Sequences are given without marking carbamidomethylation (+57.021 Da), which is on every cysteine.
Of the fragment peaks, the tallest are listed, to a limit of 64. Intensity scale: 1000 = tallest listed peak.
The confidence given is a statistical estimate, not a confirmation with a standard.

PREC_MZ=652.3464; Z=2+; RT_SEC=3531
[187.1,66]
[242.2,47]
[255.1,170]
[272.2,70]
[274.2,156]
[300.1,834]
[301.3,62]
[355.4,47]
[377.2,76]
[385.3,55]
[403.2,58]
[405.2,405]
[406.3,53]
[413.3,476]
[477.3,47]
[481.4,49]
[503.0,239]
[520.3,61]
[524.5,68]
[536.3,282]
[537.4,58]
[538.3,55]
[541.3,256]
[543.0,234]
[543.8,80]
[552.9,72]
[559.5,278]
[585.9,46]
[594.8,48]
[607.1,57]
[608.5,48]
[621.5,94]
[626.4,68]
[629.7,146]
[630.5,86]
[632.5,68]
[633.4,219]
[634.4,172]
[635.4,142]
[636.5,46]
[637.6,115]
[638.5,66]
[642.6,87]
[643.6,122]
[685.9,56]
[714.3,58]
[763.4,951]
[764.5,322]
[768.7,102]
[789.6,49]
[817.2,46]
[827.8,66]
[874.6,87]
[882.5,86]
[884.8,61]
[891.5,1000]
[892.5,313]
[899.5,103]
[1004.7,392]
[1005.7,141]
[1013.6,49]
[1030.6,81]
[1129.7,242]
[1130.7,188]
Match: DALLQLNMMVR
Probability correct: 99%
PTMs: none
Molecular formula: C55H98N16O16S2
Precursor error: -0.4 ppm
Cleavages seen: 9 of 10
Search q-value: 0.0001
Taxon: Trypanosoma brucei
Precursor neutral mass: 1302.678 Da
Order not fixed by the main ion series: L6-N7
Peak labels:
187.1 → b2
272.2 → a3
274.2 → y2
300.1 → b3
385.3 → a4
405.2 → y3
406.3 → y3 M+1
413.3 → b4
503.0 → y8(2+)
536.3 → y4
537.4 → y4 M+1
541.3 → b5
559.5 → y9(2+)
594.8 → y10(2+)
633.4 → y5-17
643.6 → precursor-18(2+)
763.4 → y6
764.5 → y6 M+1
882.5 → b8-17
891.5 → y7
892.5 → y7 M+1
899.5 → b8
1004.7 → y8
1005.7 → y8 M+1
1013.6 → b9-17
1030.6 → b9
1129.7 → b10
1130.7 → b10 M+1

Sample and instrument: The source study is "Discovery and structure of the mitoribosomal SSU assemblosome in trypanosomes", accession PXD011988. The sample originates from Trypanosoma brucei brucei TREU927. The sample: strain: TREU927; material: affinity-purified mitoribosomal small subunit assembly intermediate. Digested with trypsin. Recorded on LTQ Orbitrap Elite. Fragment tolerance: 0.5 m/z.